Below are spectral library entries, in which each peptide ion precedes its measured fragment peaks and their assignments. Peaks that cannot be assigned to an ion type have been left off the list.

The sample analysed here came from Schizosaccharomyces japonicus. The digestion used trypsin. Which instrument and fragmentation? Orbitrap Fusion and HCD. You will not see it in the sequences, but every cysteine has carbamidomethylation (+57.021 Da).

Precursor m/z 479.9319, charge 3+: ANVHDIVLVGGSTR
-----
175.119 (2) = y1
420.220 (18) = y4
422.215 (4) = b4
460.217 (4) = y5-NH3
477.241 (100) = y5
537.241 (17) = b5
576.310 (45) = y6
622.329 (8) = a6
650.326 (30) = b6
689.390 (11) = y7
721.397 (4) = a7
732.371 (4) = b7-NH3
749.393 (64) = b7
845.455 (4) = b8-NH3
862.476 (20) = b8
-----
Posterior probability: 0.99

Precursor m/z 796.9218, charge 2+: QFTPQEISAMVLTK
-----
226.119 (12) = int PQ
248.138 (12) = a2
248.161 (10) = y2
276.134 (20) = b2
355.159 (13) = int PQE
359.172 (13) = b3-H2O
360.157 (18) = b3-NH3
361.243 (6) = y3
377.182 (27) = b3
460.319 (6) = y4
468.245 (12) = int PQEI
591.361 (8) = y5
600.322 (12) = y11-NH3(2+)
608.834 (78) = y11(2+)
650.352 (14) = y12-H2O(2+)
659.365 (8) = y12(2+)
662.388 (8) = y6
749.424 (36) = y7
787.917 (87) = p-H2O(2+)
862.506 (30) = y8
991.548 (37) = y9
1102.591 (7) = y10-NH3
1115.508 (7) = b10-H2O
1119.610 (8) = y10
1216.659 (100) = y11
1317.700 (16) = y12
-----
Posterior probability: 0.99